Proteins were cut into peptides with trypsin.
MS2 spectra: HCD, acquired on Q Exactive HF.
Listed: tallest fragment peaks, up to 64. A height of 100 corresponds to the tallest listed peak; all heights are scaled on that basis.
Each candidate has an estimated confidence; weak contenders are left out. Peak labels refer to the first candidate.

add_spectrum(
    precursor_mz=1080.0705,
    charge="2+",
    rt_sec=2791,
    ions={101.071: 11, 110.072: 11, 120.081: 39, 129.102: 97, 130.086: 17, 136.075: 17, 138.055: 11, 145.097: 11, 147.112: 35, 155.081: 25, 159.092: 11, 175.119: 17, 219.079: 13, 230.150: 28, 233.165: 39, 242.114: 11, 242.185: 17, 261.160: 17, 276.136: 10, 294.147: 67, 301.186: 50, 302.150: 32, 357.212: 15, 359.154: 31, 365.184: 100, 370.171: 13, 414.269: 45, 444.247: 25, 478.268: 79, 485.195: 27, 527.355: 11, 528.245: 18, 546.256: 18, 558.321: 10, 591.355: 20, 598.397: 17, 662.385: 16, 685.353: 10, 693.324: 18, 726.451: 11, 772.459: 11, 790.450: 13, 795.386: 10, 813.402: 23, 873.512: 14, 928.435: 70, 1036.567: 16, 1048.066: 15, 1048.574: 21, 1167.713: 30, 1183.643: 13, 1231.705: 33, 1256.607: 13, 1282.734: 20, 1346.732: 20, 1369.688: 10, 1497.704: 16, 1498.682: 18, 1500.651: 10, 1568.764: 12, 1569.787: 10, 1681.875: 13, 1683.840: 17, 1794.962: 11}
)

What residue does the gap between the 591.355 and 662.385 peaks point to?
The difference is 71.030, which corresponds to alanine (A), residue mass 71.037.

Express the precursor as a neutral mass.
Neutral mass = 2 × (m/z − 1.00728) = 2158.126 Da.

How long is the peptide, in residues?
The peptide is 21 residues long.

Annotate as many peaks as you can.
147.112 [y1 +K], 294.147 [y2 +M[Oxidation]], 365.184 [y3 +A], 478.268 [y4 +I], 591.355 [y5 +I], 662.385 [y6 +A], 790.450 [y7 +Q], 1231.705 [y12], 1346.732 [y13 +N[Deamidated]], 242.185 [b2 +LK], 357.212 [b3 +D], 444.247 [b4 +S], 685.353 [b7 +PGS], 813.402 [b8 +Q], 928.435 [b9 +N[Deamidated]], 1256.607 [b13], 1369.688 [b14 +L], 1681.875 [b17 +QAI], 1794.962 [b18 +I], 129.102 [y1-18], 130.086 [y1-17], 230.150 [y2-64], 276.136 [y2-18], 301.186 [y3-64], 414.269 [y4-64], 527.355 [y5-64], 726.451 [y7-64], 1167.713 [y12-64], 1282.734 [y13-64], 1048.066 [precursor-64(2+)], 155.081 [int. PG], 219.079 [int. AM[Oxidation]], 242.114 [int. SPG], 370.171 [int. PGSQ], 485.195 [int. PGSQN[Deamidated]], 101.071 [immonium Q], 1048.574 [precursor-64(2+) iso1]

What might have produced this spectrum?
LKDSPGSQN[Deamidated]GTGLLQAIIAM[Oxidation]K
Conf.: 99%

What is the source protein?
Phosphoribulokinase, chloroplastic (PCOR1329_LOCUS14965, A0ABN9QVW8, Prorocentrum cordatum), residues 1186 to 1206; it is shared, with other genes numbering 7.

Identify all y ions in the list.
y1, y2, y3, y4, y5, y6, y7, y12 and y13.

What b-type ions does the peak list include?
b2, b3, b4, b7, b8, b9, b13, b14, b17 and b18.

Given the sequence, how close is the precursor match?
Theoretical m/z 1080.0725; mass error -1.8 ppm.